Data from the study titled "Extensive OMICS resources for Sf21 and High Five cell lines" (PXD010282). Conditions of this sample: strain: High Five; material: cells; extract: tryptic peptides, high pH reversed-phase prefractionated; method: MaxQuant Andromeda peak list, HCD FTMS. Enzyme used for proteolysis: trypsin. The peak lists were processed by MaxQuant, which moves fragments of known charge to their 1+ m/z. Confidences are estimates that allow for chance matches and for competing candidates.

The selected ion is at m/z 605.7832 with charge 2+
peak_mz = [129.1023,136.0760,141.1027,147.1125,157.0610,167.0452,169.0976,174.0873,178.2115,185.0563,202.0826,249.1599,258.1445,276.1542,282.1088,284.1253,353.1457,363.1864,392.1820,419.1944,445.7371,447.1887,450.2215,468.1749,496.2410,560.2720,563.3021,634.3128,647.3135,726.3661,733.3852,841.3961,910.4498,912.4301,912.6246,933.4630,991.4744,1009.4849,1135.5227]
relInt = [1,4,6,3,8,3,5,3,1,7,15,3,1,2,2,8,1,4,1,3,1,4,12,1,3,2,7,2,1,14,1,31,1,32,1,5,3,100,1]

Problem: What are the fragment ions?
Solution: 147.1125 y1+ +K; 276.1542 y2+ +E; 363.1864 y3+ +S; 450.2215 y4+ +S; 563.3021 y5+ +L; 726.3661 y6+ +Y; 841.3961 y7+ +D; 912.4301 y8+ +A; 1009.4849 y9+ +P; 202.0826 b2+ +SN; 129.1023 y1-H2O+; 258.1445 y2-H2O+; 991.4744 y9-H2O+; 496.2410 y9-H2O++; 185.0563 b2-NH3+; 282.1088 b3-NH3+; 353.1457 b4-NH3+; 468.1749 b5-NH3+; 174.0873 a2+; 141.1027 int(PA-CO); 169.0976 int(PA); 284.1253 int(PAD); 392.1820 int(DYL); 447.1887 int(PADY); 560.2720 int(PADYL); 136.0760 imm Y

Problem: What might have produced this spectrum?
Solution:
#1 SNPADYLSSEK | almost certain, 99%

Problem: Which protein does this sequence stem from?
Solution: Enolase (LOC118269470, A0A9R0D522, Spodoptera frugiperda), residues 279 to 289 (other genes whose proteins hold it: 4).

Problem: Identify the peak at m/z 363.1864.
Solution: It is y3+ at m/z 363.1864: the last 3 residues (SEK), charge 1+.